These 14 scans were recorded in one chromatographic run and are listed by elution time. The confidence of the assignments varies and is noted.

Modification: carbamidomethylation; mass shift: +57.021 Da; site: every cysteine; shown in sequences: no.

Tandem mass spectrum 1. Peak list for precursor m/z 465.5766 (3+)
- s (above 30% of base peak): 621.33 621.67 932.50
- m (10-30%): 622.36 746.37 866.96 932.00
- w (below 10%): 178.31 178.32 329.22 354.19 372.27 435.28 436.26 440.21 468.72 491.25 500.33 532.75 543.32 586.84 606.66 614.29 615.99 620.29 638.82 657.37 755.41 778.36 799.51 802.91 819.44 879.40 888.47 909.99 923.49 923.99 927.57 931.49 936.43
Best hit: AQHQQNLESAIR - 60%
Assigned peaks:
| m/z | ion |
|---|---|
| 354.19 | c3 +AQH |

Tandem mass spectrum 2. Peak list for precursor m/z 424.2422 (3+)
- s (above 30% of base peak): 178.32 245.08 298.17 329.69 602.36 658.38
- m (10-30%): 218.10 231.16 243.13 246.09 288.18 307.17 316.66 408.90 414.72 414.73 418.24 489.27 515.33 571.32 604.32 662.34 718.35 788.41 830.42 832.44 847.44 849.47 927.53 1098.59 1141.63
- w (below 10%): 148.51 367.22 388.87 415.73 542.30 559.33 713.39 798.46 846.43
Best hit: RGGGLTAPALTEK - 99%
Modified residues: none; Precursor mass error: +0.5 ppm; Order taken from the database: L5-T6, P8-A9, L10-E12
Assigned peaks:
| m/z | ion |
|---|---|
| 658.38 | y6 |
| 329.69 | y6^2 |
| 713.39 | z7 |
| 927.53 | z9 +LT |
| 1098.59 | z12 +GGG |
| 542.30 | b6 |
| 307.17 | b7^2 +A |
| 231.16 | c2 +RG |
| 288.18 | c3 +G |
| 559.33 | c6 +GLT |
| 798.46 | c9 +APA |
| 1141.63 | c12 +LTE |
| 571.32 | c12^2 |
| 298.17 | b7-H2O^2 |
| 418.24 | prec-H2O^3 |

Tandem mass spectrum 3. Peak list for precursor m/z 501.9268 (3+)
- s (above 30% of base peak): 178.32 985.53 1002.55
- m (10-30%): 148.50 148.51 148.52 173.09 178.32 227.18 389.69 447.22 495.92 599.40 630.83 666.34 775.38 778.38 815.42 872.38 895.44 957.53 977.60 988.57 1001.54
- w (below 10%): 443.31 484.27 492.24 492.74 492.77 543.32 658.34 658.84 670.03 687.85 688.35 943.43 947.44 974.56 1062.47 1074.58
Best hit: ATAGEDTGNLDALKK - 90%
Modified residues: none; Precursor mass error: +0.6 ppm; Order taken from the database: A1-T2, G4-E5, D6-L10, A12-K14
Assigned peaks:
| m/z | ion |
|---|---|
| 1074.58 | y10 |
| 630.83 | y12^2 +GE |
| 666.34 | y13^2 +A |
| 443.31 | z4 |
| 658.34 | z13^2 |
| 173.09 | b2 +AT |
| 447.22 | c5 |
| 947.44 | c10 |
| 1062.47 | c11 +D |
| 687.85 | c14^2 +ALK |
| 495.92 | prec-H2O^3 |
| 658.84 | z13^2 13C |
| 688.35 | c14^2 13C |

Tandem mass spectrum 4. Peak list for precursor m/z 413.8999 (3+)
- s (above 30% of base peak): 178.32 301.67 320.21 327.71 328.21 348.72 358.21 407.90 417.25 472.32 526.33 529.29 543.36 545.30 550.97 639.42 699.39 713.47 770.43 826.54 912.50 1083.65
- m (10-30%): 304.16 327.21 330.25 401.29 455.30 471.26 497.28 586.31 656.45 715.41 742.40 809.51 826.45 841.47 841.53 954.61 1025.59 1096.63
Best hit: QIAQFHLSAPK - 60%
Assigned peaks:
| m/z | ion |
|---|---|
| 742.40 | c6 |
| 407.90 | prec-H2O^3 |
Probable second peptide in the scan: KALAAALGQIER (3+, m/z 414.25): y2 304.16, y3 417.25, b5 455.30, b6 526.33, y4 545.30, b7 639.42, y6 715.41

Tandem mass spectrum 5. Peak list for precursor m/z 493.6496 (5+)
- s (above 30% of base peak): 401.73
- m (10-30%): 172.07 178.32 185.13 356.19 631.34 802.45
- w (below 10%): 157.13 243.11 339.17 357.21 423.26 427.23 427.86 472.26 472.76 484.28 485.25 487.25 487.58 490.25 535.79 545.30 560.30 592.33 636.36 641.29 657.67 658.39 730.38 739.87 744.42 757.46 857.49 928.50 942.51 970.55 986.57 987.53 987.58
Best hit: QVPHLHSSIALADGDRNM(+15.99)VMTR - 35%; or QVPHLHSSIALADGDRNMVM(+15.99)TR - 25%
Assigned peaks, assuming the first:
| m/z | ion |
|---|---|
| 641.29 | y11^2 |
| 427.86 | y11^3 |
| 535.79 | b10^2 |
| 592.33 | b11^2 +L |
| 636.36 | c12^2 |

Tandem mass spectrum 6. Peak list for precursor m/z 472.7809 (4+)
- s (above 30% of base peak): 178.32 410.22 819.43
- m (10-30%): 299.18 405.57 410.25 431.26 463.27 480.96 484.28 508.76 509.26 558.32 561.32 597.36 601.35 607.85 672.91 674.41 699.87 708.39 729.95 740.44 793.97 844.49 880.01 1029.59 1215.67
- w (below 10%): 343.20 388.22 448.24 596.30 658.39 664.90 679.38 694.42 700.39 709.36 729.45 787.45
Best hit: ALAHLRDPQIVLLETAK - 99%
Modified residues: none; Precursor mass error: +0.2 ppm; Order taken from the database: A1-H4, L5-I10
Assigned peaks:
| m/z | ion |
|---|---|
| 448.24 | y4 |
| 561.32 | y5 +L |
| 674.41 | y6 +L |
| 658.39 | z6 |
| 740.44 | z13^2 |
| 558.32 | b10^2 |
| 607.85 | b11^2 +V |
| 405.57 | b11^3 |
| 480.96 | b13^3 +LL |
| 410.25 | c4 |
| 672.91 | c12^2 |
| 729.45 | c13^2 +L |
| 793.97 | c14^2 +E |
| 844.49 | c15^2 +T |
| 880.01 | c16^2 +A |

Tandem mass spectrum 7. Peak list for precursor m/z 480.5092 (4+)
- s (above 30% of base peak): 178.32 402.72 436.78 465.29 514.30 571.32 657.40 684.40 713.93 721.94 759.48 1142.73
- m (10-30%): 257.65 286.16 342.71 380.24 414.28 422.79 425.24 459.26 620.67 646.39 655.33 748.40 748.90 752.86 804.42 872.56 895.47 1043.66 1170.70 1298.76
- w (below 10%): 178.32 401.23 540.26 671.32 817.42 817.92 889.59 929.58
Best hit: HRNDDALDELLNPLRK - 85%
Modified residues: none; Precursor mass error: +2.9 ppm; Order taken from the database: H1-N3, D5-L11, N12-L14
Assigned peaks:
| m/z | ion |
|---|---|
| 748.40 | z13^2 |
| 425.24 | c3 +HRN |
| 540.26 | c4 +D |
| 655.33 | c11^2 |
| 817.42 | c14^2 +NPL |
| 895.47 | c15^2 +R |
| 804.42 | y14-H2O^2 |
| 748.90 | z13^2 13C |
| 817.92 | c14^2 13C |

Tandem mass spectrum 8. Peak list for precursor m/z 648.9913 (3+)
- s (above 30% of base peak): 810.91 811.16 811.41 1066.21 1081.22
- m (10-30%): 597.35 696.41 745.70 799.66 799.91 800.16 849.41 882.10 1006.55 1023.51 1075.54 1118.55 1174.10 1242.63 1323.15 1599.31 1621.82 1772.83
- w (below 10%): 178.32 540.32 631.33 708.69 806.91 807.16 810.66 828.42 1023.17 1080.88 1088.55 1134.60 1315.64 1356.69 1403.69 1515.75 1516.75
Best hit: RWPSSSVQDLLNDHKY - 60%
Assigned peaks:
| m/z | ion |
|---|---|
| 1315.64 | z11 |
| 1772.83 | z15 |
| 631.33 | c5 |
| 1515.75 | c13 |
| 1403.69 | z12+H |
| 1516.75 | c13 13C |

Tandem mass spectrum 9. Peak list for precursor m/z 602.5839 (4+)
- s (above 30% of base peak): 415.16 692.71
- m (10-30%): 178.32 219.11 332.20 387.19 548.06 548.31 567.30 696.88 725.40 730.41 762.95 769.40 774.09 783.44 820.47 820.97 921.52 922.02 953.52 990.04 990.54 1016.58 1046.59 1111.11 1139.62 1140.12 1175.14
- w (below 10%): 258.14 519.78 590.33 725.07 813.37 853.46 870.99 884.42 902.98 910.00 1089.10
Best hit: AFLPGSLVDVRPVRDTTHLEGK - 99%
Modified residues: none; Precursor mass error: +1.9 ppm; Order taken from the database: V8-V10, R11-R14, H18-L19
Assigned peaks:
| m/z | ion |
|---|---|
| 990.04 | y18^2 |
| 692.71 | y19^3 +P |
| 519.78 | y19^4 |
| 730.41 | y20^3 +L |
| 548.06 | y20^4 |
| 567.30 | z5 |
| 769.40 | z7 +TT |
| 884.42 | z8 +D |
| 696.88 | z12^2 |
| 853.46 | z15^2 +VDV |
| 910.00 | z16^2 +L |
| 953.52 | z17^2 +S |
| 725.07 | z20^3 +LPG |
| 774.09 | z21^3 +F |
| 219.11 | b2 +AF |
| 332.20 | b3 +L |
| 590.33 | c6 |
| 1016.58 | c10 |
| 762.95 | c14^2 |
| 820.47 | c15^2 +D |
| 870.99 | c16^2 +T |
| 921.52 | c17^2 +T |
| 1046.59 | c19^2 +HL |
| 1111.11 | c20^2 +E |
| 1139.62 | c21^2 +G |
| 258.14 | int. GSL |
| 548.31 | y20^4 13C |
| 725.40 | z20^3 13C |
| 820.97 | c15^2 13C |
| 922.02 | c17^2 13C |
| 990.54 | y18^2 13C |
| 1140.12 | c21^2 13C |

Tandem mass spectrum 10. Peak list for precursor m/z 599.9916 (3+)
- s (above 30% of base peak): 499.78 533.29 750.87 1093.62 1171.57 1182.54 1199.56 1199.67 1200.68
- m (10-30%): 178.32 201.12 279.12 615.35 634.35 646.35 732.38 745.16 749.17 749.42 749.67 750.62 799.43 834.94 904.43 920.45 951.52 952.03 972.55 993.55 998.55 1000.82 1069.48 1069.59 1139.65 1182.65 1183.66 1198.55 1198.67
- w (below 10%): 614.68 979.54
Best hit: SLPNDALIDIKVDEQK - 90%
Modified residues: none; Precursor mass error: +0.5 ppm; Order taken from the database: S1-L2, P3-A6, L7-I10, K11-Q15
Assigned peaks:
| m/z | ion |
|---|---|
| 1200.68 | y10 |
| 799.43 | y14^2 |
| 533.29 | y14^3 |
| 201.12 | b2 +SL |
| 1069.59 | c10 |
| 834.94 | c15^2 |
| 1183.66 | y10-NH3 |

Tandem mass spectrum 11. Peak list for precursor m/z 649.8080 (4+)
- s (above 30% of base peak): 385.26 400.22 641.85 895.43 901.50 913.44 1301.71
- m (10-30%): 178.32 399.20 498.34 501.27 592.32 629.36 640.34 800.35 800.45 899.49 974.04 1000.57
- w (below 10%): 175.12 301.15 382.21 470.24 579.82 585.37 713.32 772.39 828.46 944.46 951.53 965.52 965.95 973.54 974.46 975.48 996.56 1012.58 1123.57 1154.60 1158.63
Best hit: FYGIGSTNGEPGYYLAHGLEEHGK - 60%
Assigned peaks:
| m/z | ion |
|---|---|
| 470.24 | y4 |

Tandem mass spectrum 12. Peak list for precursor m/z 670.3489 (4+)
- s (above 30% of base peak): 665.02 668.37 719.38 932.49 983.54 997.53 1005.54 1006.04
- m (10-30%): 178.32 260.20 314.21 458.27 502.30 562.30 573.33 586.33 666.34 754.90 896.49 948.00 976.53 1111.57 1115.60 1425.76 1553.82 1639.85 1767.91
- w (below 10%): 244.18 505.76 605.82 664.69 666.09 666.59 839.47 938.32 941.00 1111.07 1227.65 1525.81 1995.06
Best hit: QALERFPDQEVAAHLGEVLWANGK - 60%
Assigned peaks:
| m/z | ion |
|---|---|
| 1111.07 | z20^2 |
| 666.09 | prec-NH3^4 |
| 666.34 | prec-NH3^4 13C |
| 666.59 | prec-NH3^4 13C2 |
| 1111.57 | z20^2 13C |

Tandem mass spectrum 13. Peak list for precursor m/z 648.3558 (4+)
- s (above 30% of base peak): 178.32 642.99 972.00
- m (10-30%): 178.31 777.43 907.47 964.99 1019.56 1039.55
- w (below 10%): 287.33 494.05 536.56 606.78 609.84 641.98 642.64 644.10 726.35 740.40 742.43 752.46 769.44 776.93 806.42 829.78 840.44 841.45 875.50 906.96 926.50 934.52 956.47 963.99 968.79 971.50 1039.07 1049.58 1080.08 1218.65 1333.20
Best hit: SQSLHGLAVESPAASLELIRDALGR - 90%
Modified residues: none; Precursor mass error: +2.6 ppm; Order taken from the database: Q2-L4, G6-L7, A8-V9, S11-R20, D21-R25
Assigned peaks:
| m/z | ion |
|---|---|
| 934.52 | y18^2 |
| 1019.56 | y20^2 +GL |
| 776.93 | z15^2 |
| 841.45 | z16^2 +E |
| 926.50 | z18^2 +AV |
| 1080.08 | z21^2 +HGL |
| 829.78 | z24^3 +QSL |
| 740.40 | c7 |
| 1039.55 | c10 +AVE |
| 1039.07 | c20^2 |
| 777.43 | z15^2 13C |

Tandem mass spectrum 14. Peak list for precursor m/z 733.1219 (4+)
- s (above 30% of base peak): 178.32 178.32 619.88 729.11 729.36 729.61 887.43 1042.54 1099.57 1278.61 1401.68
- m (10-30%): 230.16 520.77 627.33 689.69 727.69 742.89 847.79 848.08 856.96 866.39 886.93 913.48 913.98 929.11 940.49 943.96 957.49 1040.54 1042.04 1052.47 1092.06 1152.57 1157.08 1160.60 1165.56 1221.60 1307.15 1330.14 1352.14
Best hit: IGMAVLDVMEEEKLWENAQVVGGHFK - 60%
Assigned peaks:
| m/z | ion |
|---|---|
| 742.89 | y13^2 |
| 1040.54 | z10 |
| 520.77 | z10^2 |
| 1221.60 | b22^2 |
| 627.33 | y6-NH3 |

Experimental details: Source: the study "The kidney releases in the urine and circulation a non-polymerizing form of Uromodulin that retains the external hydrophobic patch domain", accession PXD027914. The study asks whether a non-polymerizing form of uromodulin that keeps the external hydrophobic patch (THP+EHP) exists in urine and serum. Uromodulin was immunoprecipitated from human urine (after removing polymerizing THP) or from serum and digested with trypsin or chymotrypsin to map its C terminus by LC-MS/MS with different fragmentation modes. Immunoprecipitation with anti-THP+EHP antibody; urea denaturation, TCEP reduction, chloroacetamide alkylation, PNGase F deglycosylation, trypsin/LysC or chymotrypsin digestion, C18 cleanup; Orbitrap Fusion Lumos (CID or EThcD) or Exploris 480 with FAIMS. Sample conditions: organism: Homo sapiens; method: Orbitrap Fusion Lumos, trypsin digest, EThcD. Digestion: trypsin. Peptide fragmentation: EThcD.